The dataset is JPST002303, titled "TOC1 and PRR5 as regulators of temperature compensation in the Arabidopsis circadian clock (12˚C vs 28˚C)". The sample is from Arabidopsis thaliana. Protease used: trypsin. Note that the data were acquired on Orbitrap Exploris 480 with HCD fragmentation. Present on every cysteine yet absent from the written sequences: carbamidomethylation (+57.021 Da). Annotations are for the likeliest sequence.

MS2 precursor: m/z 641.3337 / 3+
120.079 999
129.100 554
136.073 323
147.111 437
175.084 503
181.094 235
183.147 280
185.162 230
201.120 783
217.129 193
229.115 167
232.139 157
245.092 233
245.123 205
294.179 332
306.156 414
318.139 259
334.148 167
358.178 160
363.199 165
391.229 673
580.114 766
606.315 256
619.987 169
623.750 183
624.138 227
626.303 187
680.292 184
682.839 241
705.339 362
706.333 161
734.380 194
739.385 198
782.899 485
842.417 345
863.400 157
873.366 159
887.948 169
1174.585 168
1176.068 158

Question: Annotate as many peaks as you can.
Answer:
147.111 → y1
294.179 → y2
391.229 → y3
606.315 → y5
626.303 → y10^2+
682.839 → y11^2+
739.385 → y12^2+
782.899 → y13^2+
245.092 → b2
358.178 → b3
129.100 → y1-H2O
181.094 → b2-CH4SO
120.079 → imm(F)
136.073 → imm(Y)

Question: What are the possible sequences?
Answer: M[Oxidation]PISLLNRPYDSQPFK
Reliability: high
Could also be: -

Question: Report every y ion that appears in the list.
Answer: y1, y2, y3, y5, y10, y11, y12 and y13.

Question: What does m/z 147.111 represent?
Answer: m/z 147.111 is due to y1, that is, the last residue (K), charge 1+.